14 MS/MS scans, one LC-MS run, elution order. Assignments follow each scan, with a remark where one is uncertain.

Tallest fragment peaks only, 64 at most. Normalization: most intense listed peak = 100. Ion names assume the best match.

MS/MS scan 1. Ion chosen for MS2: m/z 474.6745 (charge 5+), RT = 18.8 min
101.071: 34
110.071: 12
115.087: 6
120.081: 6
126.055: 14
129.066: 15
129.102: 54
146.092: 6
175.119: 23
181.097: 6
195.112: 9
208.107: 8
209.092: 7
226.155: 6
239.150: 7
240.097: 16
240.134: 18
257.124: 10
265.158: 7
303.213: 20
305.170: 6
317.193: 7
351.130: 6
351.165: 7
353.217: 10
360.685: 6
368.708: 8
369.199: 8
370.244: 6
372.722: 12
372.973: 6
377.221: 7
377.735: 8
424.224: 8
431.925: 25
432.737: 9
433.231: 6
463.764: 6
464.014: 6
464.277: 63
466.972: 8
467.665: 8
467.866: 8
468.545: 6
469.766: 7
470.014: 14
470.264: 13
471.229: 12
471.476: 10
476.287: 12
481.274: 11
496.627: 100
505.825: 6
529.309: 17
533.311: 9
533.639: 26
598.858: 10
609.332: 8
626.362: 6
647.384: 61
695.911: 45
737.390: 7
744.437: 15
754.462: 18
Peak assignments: 175.119 is y_1, 303.213 is y_2, 529.309 is y_4, 265.158 is y_4^2, 754.462 is y_6, 377.735 is y_6^2, 505.825 is y_8^2, 598.858 is y_10^2, 647.384 is y_11^2, 431.925 is y_11^3, 695.911 is y_12^2, 464.277 is y_12^3, 744.437 is y_13^2, 496.627 is y_13^3, 370.244 is b_3, 626.362 is b_5, 239.150 is b_2-H2O, 240.134 is b_2-NH3, 120.081 is b_2-H2O^2, 353.217 is b_3-NH3, 481.274 is b_4-NH3, 609.332 is b_5-NH3, 305.170 is b_5-NH3^2, 737.390 is b_6-NH3, 368.708 is b_6-H2O^2, 369.199 is b_6-NH3^2, 432.737 is b_7-H2O^2, 433.231 is b_7-NH3^2, 101.071 is a_1, 195.112 is int PP, 226.155 is int KP, 257.124 is int QQ
Likeliest peptide: QKIQQQQPPPGEKKPKPEKR
Reliability: near certain
Molecular formula: C104H177N33O30; Calculated mass: 2368.3339 Da; Precursor mass error: +0.9 ppm; Taxon: Homo sapiens; Order not shown by the fragments: Q1-I3, G11-E12, P15-K16, P17-E18

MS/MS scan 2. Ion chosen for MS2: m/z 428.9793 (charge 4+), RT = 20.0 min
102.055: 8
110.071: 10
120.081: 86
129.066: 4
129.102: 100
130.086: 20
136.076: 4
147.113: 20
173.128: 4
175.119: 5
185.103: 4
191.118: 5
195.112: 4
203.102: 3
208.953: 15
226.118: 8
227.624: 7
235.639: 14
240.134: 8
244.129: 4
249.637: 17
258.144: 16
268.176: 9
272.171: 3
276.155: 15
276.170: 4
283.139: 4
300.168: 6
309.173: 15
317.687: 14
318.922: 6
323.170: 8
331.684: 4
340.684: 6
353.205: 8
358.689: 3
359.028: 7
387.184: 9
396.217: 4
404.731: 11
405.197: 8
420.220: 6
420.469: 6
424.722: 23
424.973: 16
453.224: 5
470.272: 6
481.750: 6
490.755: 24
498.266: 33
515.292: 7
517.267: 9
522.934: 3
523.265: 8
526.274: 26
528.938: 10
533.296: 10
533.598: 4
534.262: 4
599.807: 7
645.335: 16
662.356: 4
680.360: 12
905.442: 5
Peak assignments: 147.113 is y_1, 276.155 is y_2, 405.197 is y_3, 203.102 is y_3^2, 533.296 is y_4, 680.360 is y_5, 340.684 is y_5^2, 404.731 is y_6^2, 490.755 is y_8^2, 526.274 is y_9^2, 599.807 is y_10^2, 528.938 is y_13^3, 515.292 is b_4, 662.356 is b_5, 331.684 is b_5^2, 905.442 is b_8, 453.224 is b_8^2, 522.934 is b_13^3, 129.102 is y_1-H2O, 130.086 is y_1-NH3, 258.144 is y_2-H2O, 387.184 is y_3-H2O, 396.217 is y_6-NH3^2, 481.750 is y_8-H2O^2, 268.176 is b_2-NH3, 498.266 is b_4-NH3, 249.637 is b_4-NH3^2, 645.335 is b_5-NH3, 323.170 is b_5-NH3^2, 358.689 is b_6-NH3^2, 424.722 is precursor-NH3^4, 129.066 is int AG, 244.129 is int DK, 276.170 is int KF, 102.055 is imm E, 120.081 is imm F, 424.973 is precursor-NH3^4 iso1
Likeliest peptide: KRTEFAGDKFKEEK
Reliability: near certain
Molecular formula: C76H121N21O24; Calculated mass: 1711.8893 Da; Precursor mass error: -0.7 ppm; Taxon: Homo sapiens; Order not shown by the fragments: R2-E4, G7-D8

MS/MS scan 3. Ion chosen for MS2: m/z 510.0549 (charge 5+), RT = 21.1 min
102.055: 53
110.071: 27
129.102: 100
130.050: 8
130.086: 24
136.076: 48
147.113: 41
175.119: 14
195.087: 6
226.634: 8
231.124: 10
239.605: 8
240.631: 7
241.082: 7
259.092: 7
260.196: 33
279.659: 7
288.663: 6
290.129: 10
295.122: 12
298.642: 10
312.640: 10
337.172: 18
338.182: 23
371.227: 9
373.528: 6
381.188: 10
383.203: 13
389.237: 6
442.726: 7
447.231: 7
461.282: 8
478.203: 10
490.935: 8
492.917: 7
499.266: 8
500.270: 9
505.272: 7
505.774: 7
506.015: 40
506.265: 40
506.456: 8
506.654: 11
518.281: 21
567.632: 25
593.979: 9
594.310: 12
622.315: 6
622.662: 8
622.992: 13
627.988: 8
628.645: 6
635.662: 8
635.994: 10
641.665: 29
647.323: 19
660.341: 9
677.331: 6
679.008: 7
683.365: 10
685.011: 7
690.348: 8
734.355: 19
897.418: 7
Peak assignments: 147.113 is y_1, 260.196 is y_2, 389.237 is y_3, 518.281 is y_4, 647.323 is y_5, 734.355 is y_6, 897.418 is y_7, 622.662 is y_16^3, 641.665 is y_17^3, 381.188 is b_3, 312.640 is b_5^2, 129.102 is y_1-H2O, 130.086 is y_1-NH3, 371.227 is y_3-H2O, 500.270 is y_4-H2O, 478.203 is b_4-NH3, 239.605 is b_4-NH3^2, 506.456 is precursor-H2O^5, 506.654 is precursor-NH3^5, 102.055 is imm E, 110.071 is imm H, 136.076 is imm Y, 622.992 is y_16^3 iso1
Likeliest peptide: KHDNEGSGSKRPKVEYSEEELK
Reliability: very likely
Molecular formula: C107H172N32O40; Calculated mass: 2545.2409 Da; Precursor mass error: -1.1 ppm; Taxon: Homo sapiens; Order not shown by the fragments: K1-D3, N4-E5, S7-E15

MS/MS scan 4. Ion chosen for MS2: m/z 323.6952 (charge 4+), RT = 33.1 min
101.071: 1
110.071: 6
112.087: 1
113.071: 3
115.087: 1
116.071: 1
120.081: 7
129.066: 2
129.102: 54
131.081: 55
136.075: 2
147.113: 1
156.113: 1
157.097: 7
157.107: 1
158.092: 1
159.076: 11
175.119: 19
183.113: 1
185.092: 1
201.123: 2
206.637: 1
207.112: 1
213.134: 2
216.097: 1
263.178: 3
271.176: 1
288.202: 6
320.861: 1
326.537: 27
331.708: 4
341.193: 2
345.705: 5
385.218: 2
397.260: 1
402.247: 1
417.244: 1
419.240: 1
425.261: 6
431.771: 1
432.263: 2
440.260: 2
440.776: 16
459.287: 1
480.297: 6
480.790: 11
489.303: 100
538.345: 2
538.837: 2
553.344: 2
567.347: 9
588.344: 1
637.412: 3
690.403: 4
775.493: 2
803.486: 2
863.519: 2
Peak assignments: 175.119 is y_1, 288.202 is y_2, 425.261 is y_3, 213.134 is y_3^2, 538.345 is y_4, 637.412 is y_5, 397.260 is y_6^2, 440.776 is y_7^2, 489.303 is y_8^2, 326.537 is y_8^3, 538.837 is y_9^2, 567.347 is y_10^2, 402.247 is y_11^3, 159.076 is b_2, 216.097 is b_3, 157.107 is y_1-H2O, 158.092 is y_1-NH3, 271.176 is y_2-NH3, 863.519 is y_7-NH3, 431.771 is y_7-H2O^2, 432.263 is y_7-NH3^2, 480.297 is y_8-H2O^2, 480.790 is y_8-NH3^2, 131.081 is a_2, 101.071 is int AG-CO, 129.066 is int AG, 129.102 is int GV-CO, 157.097 is int GV, 185.092 is int PS, 341.193 is int PSR, 440.260 is int VPSR, 553.344 is int PSRVI, 690.403 is int PSRVIH, 110.071 is imm H, 112.087 is imm R-NH3
Likeliest peptide: SAGVPSRVIHIR
Reliability: near certain
Molecular formula: C56H98N20O15; Calculated mass: 1290.7521 Da; Precursor mass error: -0.3 ppm; Taxon: Homo sapiens; Order not shown by the fragments: none

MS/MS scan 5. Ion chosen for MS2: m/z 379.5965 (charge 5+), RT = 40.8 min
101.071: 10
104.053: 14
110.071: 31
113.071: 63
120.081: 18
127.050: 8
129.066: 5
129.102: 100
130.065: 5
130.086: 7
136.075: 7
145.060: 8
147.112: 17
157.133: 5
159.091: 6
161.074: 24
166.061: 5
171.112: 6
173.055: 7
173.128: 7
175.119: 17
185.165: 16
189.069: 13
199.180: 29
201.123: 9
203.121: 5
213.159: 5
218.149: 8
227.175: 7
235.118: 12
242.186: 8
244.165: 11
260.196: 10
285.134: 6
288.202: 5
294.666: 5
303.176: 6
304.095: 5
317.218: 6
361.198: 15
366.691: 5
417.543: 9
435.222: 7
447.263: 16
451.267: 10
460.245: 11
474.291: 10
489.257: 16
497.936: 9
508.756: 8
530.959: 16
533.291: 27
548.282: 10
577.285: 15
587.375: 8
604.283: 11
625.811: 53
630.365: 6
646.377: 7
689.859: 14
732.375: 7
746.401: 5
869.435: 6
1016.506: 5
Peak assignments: 175.119 is y_1, 303.176 is y_2, 489.257 is y_3, 604.283 is y_4, 732.375 is y_5, 366.691 is y_5^2, 869.435 is y_6, 435.222 is y_6^2, 1016.506 is y_7, 508.756 is y_7^2, 577.285 is y_8^2, 625.811 is y_9^2, 417.543 is y_9^3, 689.859 is y_10^2, 460.245 is y_10^3, 746.401 is y_11^2, 497.936 is y_11^3, 530.959 is y_12^3, 173.055 is b_2, 304.095 is b_3, 145.060 is a_2, 101.071 is imm Q, 104.053 is imm M, 110.071 is imm H, 120.081 is imm F, 159.091 is imm W
Likeliest peptide: N(deam)GMVLKPHFHKDWQR
Reliability: near certain
Molecular formula: C86H128N26O21S; Calculated mass: 1892.9468 Da; Precursor mass error: -0.4 ppm; Taxon: Homo sapiens; Order not shown by the fragments: N1-G2

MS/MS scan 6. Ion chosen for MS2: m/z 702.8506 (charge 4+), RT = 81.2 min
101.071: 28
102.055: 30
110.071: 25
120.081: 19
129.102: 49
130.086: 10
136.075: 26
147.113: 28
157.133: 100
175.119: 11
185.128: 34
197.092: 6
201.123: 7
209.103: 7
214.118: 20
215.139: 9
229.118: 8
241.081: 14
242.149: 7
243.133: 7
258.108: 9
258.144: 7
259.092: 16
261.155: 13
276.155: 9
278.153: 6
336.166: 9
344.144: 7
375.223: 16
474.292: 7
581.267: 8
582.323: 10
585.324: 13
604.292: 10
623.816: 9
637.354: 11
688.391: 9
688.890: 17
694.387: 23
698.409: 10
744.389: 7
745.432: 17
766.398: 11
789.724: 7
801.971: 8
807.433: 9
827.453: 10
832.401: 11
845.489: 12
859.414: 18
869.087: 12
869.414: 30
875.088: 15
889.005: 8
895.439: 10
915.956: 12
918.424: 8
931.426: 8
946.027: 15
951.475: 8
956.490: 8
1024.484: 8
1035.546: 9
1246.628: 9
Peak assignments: 147.113 is y_1, 261.155 is y_2, 1246.628 is y_11, 623.816 is y_11^2, 744.389 is y_13^2, 859.414 is y_15^2, 915.956 is y_16^2, 951.475 is y_17^2, 832.401 is y_22^3, 875.088 is y_23^3, 185.128 is b_2, 129.102 is y_1-H2O, 130.086 is y_1-NH3, 157.133 is a_2, 344.144 is int LDD, 101.071 is imm Q, 102.055 is imm E, 110.071 is imm H
Likeliest peptide: ALQEAHQQALDDLQAEEDKVNSLNK with an M+1 precursor
Reliability: very likely
Molecular formula: C117H191N35O45; Calculated mass: 2806.3733 Da; Taxon: Homo sapiens; Order not shown by the fragments: A1-L2, E4-Q8, L13-Q14, A15-L23

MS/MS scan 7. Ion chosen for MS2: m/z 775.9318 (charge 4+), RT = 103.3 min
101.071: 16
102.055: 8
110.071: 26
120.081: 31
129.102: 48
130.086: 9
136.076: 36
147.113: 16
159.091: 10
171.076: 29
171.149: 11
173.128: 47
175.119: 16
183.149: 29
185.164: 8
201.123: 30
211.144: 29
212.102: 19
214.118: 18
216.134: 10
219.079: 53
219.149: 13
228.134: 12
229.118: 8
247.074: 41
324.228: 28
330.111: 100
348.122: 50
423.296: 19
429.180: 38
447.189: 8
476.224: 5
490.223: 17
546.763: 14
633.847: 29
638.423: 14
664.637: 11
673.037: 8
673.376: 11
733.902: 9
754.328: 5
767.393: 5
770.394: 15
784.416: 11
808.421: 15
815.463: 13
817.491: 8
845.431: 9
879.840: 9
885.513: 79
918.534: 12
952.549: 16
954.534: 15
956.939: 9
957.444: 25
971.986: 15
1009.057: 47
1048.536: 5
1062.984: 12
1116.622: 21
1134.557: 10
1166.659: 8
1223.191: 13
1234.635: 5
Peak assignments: 147.113 is y_1, 817.491 is y_7, 1009.057 is y_18^2, 673.037 is y_18^3, 1116.622 is y_20^2, 815.463 is y_22^3, 885.513 is y_24^3, 918.534 is y_25^3, 247.074 is b_2, 348.122 is b_3, 447.189 is b_4, 129.102 is y_1-H2O, 130.086 is y_1-NH3, 330.111 is b_3-H2O, 429.180 is b_4-H2O, 219.079 is a_2, 173.128 is int TV-CO, 183.149 is int PI-CO, 201.123 is int TV, 211.144 is int PI, 216.134 is int SK, 324.228 is int PIL, 423.296 is int VPIL, 638.423 is int PILVSK, 101.071 is imm Q, 102.055 is imm E, 120.081 is imm F, 673.376 is y_18^3 iso1
Likeliest peptide: DMTVPILVSKPPVFTGKDKTEPIKGFQK
Reliability: very likely
Molecular formula: C143H234N34O40S; Calculated mass: 3099.7042 Da; Precursor mass error: -2.0 ppm; Taxon: Homo sapiens; Order not shown by the fragments: D1-M2, P5-I6, L7-V8, S9-K10, P11-E21, P22-Q27

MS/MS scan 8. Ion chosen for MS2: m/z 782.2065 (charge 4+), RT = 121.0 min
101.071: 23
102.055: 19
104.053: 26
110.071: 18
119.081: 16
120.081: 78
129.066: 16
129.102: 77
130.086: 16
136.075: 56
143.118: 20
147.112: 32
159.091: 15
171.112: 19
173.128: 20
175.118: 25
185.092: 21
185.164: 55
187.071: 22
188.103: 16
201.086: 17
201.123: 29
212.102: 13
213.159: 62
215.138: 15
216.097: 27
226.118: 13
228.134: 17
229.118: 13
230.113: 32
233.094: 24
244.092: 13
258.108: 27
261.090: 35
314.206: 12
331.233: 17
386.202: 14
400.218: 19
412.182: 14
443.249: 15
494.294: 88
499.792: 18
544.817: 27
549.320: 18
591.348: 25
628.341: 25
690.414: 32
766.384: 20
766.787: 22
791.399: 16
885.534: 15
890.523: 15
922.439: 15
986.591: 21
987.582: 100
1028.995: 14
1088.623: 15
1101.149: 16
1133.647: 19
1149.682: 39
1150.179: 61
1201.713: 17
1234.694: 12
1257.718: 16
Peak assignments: 147.112 is y_1, 591.348 is y_5, 690.414 is y_6, 890.523 is y_8, 987.582 is y_9, 494.294 is y_9^2, 1088.623 is y_10, 544.817 is y_10^2, 1201.713 is y_11, 1101.149 is y_20^2, 1149.682 is y_21^2, 766.787 is y_21^3, 1257.718 is y_23^2, 213.159 is b_2, 314.206 is b_3, 1234.694 is b_12, 129.102 is y_1-H2O, 130.086 is y_1-NH3, 185.164 is a_2, 400.218 is int LTQG, 101.071 is imm Q, 110.071 is imm H, 1150.179 is y_21^2 iso1
Likeliest peptide: VLTQGIN(deam)TPPVLVHNQLVLTPSIVTTNKK
Reliability: toss-up
Runners-up: VLTQ(deam)GINTPPVLVHNQLVLTPSIVTTNKK - long shot; VLTQGINTPPVLVHNQLVLTPSIVTTNKK with an M+1 precursor - long shot
Taxon: Homo sapiens

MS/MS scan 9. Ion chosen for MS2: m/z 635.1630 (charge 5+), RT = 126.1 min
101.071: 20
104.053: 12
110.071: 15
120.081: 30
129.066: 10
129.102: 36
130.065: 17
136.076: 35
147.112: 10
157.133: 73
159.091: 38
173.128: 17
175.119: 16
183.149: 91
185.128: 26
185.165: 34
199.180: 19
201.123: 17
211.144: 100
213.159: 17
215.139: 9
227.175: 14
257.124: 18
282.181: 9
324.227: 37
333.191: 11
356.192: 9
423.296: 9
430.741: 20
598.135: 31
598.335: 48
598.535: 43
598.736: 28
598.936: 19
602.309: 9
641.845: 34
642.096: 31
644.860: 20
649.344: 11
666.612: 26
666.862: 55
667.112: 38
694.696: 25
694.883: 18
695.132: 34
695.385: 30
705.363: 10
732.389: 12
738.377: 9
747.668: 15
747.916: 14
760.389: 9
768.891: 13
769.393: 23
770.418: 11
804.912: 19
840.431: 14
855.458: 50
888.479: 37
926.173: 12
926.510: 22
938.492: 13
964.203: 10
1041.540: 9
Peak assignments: 175.119 is y_1, 430.741 is y_7^2, 602.309 is y_10^2, 1041.540 is y_18^2, 694.696 is y_18^3, 732.389 is y_19^3, 855.458 is y_23^3, 888.479 is y_24^3, 926.173 is y_25^3, 598.135 is y_27^5, 185.128 is b_2, 282.181 is b_3, 157.133 is a_2, 257.124 is int GAQ, 324.227 is int LPL, 356.192 is int VGAQ, 423.296 is int PLIV, 101.071 is imm Q, 104.053 is imm M, 110.071 is imm H, 598.335 is y_27^5 iso1, 598.535 is y_27^5 iso2, 598.736 is y_27^5 iso3, 926.510 is y_25^3 iso1
Likeliest peptide: ALPLIVGAQLIHADKLGEKVEDSTMPIRR with an M+1 precursor
Reliability: very likely
Molecular formula: C140H240N40O41S; Calculated mass: 3169.7645 Da; Taxon: Homo sapiens; Order not shown by the fragments: A1-L2, G7-L10, H12-K19, V20-D22, S23-R28

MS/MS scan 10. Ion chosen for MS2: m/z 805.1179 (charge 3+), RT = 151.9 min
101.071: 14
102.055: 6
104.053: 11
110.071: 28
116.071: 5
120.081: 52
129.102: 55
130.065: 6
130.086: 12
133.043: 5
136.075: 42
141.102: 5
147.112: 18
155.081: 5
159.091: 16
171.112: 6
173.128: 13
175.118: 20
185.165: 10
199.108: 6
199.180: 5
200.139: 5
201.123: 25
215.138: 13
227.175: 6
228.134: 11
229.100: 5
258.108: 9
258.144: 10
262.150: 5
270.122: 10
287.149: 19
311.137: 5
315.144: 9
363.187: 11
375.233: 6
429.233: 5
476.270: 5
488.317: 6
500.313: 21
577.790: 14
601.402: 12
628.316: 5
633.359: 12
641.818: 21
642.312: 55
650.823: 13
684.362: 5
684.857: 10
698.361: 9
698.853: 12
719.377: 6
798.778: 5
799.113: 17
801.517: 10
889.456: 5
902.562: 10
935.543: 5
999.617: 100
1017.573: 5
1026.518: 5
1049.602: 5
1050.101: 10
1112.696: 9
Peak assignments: 175.118 is y_1, 262.150 is y_2, 375.233 is y_3, 488.317 is y_4, 601.402 is y_5, 801.517 is y_7, 902.562 is y_8, 999.617 is y_9, 500.313 is y_9^2, 1112.696 is y_10, 935.543 is y_16^2, 1049.602 is y_18^2, 315.144 is b_2, 650.823 is b_10^2, 889.456 is b_7-NH3, 1026.518 is b_8-NH3, 577.790 is b_9-NH3^2, 641.818 is b_10-H2O^2, 642.312 is b_10-NH3^2, 698.361 is b_11-H2O^2, 698.853 is b_11-NH3^2, 101.071 is a_1, 287.149 is a_2, 798.778 is precursor-H2O^3, 799.113 is precursor-NH3^3, 171.112 is int PT-CO, 173.128 is int SL-CO, 199.108 is int PT, 199.180 is int LL-CO, 201.123 is int SL, 227.175 is int LL, 258.108 is int QE, 102.055 is imm E, 110.071 is imm H, 159.091 is imm W, 1050.101 is y_18^2 iso1
Likeliest peptide: QWLDLHLHQEIPTSLLILSR with an M+1 precursor
Reliability: very likely
Molecular formula: C111H178N30O30; Calculated mass: 2411.3325 Da; Taxon: Homo sapiens; Order not shown by the fragments: Q1-W2, L3-D4, L5-E10, S14-L15

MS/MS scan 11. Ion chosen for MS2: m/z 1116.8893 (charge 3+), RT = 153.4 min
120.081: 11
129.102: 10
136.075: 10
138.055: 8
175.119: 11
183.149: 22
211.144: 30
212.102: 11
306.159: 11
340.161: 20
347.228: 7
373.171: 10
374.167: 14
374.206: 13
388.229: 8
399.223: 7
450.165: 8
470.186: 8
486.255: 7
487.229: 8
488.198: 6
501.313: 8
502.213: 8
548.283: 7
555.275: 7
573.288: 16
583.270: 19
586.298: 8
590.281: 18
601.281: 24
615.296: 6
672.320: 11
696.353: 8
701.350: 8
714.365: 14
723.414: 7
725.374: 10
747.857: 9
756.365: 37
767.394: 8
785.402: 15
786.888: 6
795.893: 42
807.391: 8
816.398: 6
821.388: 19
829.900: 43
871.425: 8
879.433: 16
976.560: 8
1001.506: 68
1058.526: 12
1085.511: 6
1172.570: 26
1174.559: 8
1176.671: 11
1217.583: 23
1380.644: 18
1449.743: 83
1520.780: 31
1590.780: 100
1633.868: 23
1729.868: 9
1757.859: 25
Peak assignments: 175.119 is y_1, 306.159 is y_2, 548.283 is y_4, 1001.506 is y_8, 1217.583 is y_10, 1380.644 is y_11, 1590.780 is y_13, 795.893 is y_13^2, 1449.743 is y_24^2, 450.165 is b_5, 816.398 is b_8, 1058.526 is b_10, 1172.570 is b_11, 756.365 is b_14^2, 829.900 is b_15^2, 1757.859 is b_16, 879.433 is b_16^2, 786.888 is y_13-H2O^2, 747.857 is b_14-NH3^2, 821.388 is b_15-NH3^2, 1729.868 is a_16, 183.149 is int PI-CO, 211.144 is int PI, 212.102 is int NP, 340.161 is int PNQ, 374.206 is int PLY, 470.186 is int DPQE, 487.229 is int PNQF, 586.298 is int PNQFV, 590.281 is int PLYTD, 696.353 is int PQEVLE, 723.414 is int PIRIEN, 120.081 is imm F, 136.075 is imm Y
Likeliest peptide: SSSGMPIRIENPNQFVPLYTDPQEVLEMR with an M+1 precursor
Reliability: very likely
Molecular formula: C146H231N39O47S2; Calculated mass: 3346.6326 Da; Taxon: Homo sapiens; Order not shown by the fragments: S1-M5, P6-R8, I9-E10, P12-Q14, P17-L18, T20-D21, P22-V25, L26-E27

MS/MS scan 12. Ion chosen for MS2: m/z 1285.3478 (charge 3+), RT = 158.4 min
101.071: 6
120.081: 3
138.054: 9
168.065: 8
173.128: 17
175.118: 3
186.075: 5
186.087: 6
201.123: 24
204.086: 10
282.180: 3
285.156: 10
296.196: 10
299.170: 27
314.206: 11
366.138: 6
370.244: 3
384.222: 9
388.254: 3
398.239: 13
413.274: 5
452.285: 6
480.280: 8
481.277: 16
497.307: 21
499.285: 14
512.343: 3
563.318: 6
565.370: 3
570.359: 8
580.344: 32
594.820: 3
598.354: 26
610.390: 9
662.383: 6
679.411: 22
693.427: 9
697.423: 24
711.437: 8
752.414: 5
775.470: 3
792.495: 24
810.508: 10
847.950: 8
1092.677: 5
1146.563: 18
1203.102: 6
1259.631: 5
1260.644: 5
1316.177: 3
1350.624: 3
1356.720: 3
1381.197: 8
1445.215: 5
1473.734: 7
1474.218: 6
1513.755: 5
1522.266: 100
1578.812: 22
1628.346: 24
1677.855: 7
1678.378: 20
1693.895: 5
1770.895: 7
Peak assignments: 175.118 is y_1, 1693.895 is y_17, 1146.563 is y_22^2, 1203.102 is y_23^2, 1259.631 is y_24^2, 1316.177 is y_25^2, 1445.215 is y_27^2, 1473.734 is y_28^2, 1522.266 is y_29^2, 1578.812 is y_30^2, 1628.346 is y_31^2, 201.123 is b_2, 314.206 is b_3, 499.285 is b_5, 598.354 is b_6, 697.423 is b_7, 810.508 is b_8, 1513.755 is y_29-NH3^2, 296.196 is b_3-H2O, 481.277 is b_5-H2O, 580.344 is b_6-H2O, 679.411 is b_7-H2O, 792.495 is b_8-H2O, 173.128 is a_2, 570.359 is a_6, 186.087 is int GQ, 285.156 is int GQV, 299.170 is int LGQ, 384.222 is int GQVV, 398.239 is int VLGQ, 101.071 is imm Q
Likeliest peptide: TVLGQVVLPGEELLLPEQEDAEGPGGAVERPLSLNAR with an M+1 precursor
Reliability: very likely
Molecular formula: C168H278N46O57; Calculated mass: 3852.0269 Da; Taxon: Homo sapiens; Order not shown by the fragments: T1-V2, G4-Q5, P16-D20, A21-A36

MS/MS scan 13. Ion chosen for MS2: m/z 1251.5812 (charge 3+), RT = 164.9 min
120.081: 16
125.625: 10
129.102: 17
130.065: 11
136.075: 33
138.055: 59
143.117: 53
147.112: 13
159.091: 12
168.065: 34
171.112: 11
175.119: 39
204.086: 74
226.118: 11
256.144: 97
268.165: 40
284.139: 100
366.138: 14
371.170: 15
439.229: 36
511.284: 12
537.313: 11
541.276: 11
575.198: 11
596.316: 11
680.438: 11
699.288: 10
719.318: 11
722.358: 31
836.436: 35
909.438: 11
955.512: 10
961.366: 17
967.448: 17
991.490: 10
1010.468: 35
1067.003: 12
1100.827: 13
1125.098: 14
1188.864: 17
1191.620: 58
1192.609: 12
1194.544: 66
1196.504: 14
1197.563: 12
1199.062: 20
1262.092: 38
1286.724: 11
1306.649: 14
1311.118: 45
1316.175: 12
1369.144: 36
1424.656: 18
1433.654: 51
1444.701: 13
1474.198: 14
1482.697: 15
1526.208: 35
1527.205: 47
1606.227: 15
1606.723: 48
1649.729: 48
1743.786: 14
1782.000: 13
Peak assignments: 175.119 is y_1, 439.229 is y_3, 836.436 is y_6, 1191.620 is y_11, 596.316 is y_11^2, 1306.649 is y_12, 722.358 is y_13^2, 909.438 is y_16^2, 1010.468 is y_18^2, 1067.003 is y_19^2, 1197.563 is y_21^2, 1311.118 is y_23^2, 1482.697 is y_26^2, 1526.208 is y_27^2, 1606.227 is y_28^2, 1649.729 is y_29^2, 1194.544 is y_31^3, 171.112 is b_2, 268.165 is b_3, 541.276 is b_5, 1424.656 is y_25-NH3^2, 1474.198 is y_26-NH3^2, 143.117 is a_2, 256.144 is int PW-CO, 284.139 is int PW, 371.170 is int PWS, 120.081 is imm F, 136.075 is imm Y, 159.091 is imm W, 1606.723 is y_28^2 iso1
Likeliest peptide: GLPWSC(cam)SVEDVQNFLSDC(cam)TIHDGAAGVHFIYTR with an M+1 precursor
Reliability: very likely
Molecular formula: C165H243N45O52S2; Calculated mass: 3750.7195 Da; Taxon: Homo sapiens; Order not shown by the fragments: G1-L2, V8-D10, V11-Q12, N13-F14, S16-D17, C18-I20, G23-V27, H28-I30, Y31-T32

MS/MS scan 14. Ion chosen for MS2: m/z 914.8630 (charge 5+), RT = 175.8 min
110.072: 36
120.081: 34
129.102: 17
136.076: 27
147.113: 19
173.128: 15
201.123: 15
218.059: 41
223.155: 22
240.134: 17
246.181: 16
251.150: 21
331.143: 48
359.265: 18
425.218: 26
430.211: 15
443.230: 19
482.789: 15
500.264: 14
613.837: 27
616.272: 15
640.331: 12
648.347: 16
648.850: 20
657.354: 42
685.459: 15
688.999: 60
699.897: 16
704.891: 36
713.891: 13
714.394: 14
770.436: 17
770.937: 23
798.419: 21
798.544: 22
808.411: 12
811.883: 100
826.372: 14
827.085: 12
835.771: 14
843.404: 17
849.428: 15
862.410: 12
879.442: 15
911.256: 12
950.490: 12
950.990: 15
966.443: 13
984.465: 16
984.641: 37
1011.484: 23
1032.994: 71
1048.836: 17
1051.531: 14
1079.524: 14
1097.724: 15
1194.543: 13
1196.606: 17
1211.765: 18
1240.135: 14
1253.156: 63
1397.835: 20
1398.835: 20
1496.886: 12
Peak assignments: 500.264 is y_4, 849.428 is y_7, 425.218 is y_7^2, 1194.543 is y_10, 811.883 is y_14^2, 862.410 is y_15^2, 984.465 is y_17^2, 1032.994 is y_18^2, 688.999 is y_18^3, 251.150 is b_2, 482.789 is b_8^2, 613.837 is b_10^2, 657.354 is b_11^2, 713.891 is b_12^2, 770.436 is b_13^2, 950.490 is b_16^2, 1196.606 is b_20^2, 1253.156 is b_21^2, 835.771 is b_21^3, 648.347 is b_11-H2O^2, 704.891 is b_12-H2O^2, 223.155 is a_2, 911.256 is precursor-NH3^5, 173.128 is int SI-CO, 201.123 is int SI, 443.230 is int PPFT, 110.072 is imm H, 120.081 is imm F, 136.076 is imm Y, 648.850 is b_11-H2O^2 iso1, 714.394 is b_12^2 iso1, 770.937 is b_13^2 iso1, 950.990 is b_16^2 iso1
Likeliest peptide: HILRPYLAFDSILC(cam)EALQHNLPPFTPPPHTEDSVYPMPR with an M+1 precursor
Reliability: very likely
Molecular formula: C210H314N54O57S2; Calculated mass: 4568.2773 Da; Taxon: Homo sapiens; Order not shown by the fragments: H1-I2, L3-A8, F9-D10, C14-A16, L17-N20, P23-F24, P26-H29, T30-D32, S33-Y35, P36-R39

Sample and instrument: Species of origin: Homo sapiens. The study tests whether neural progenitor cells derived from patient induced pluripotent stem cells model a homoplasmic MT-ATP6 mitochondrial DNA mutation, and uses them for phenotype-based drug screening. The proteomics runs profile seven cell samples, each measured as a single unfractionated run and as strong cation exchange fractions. Protease for the digest: trypsin. Peptide fragmentation: HCD.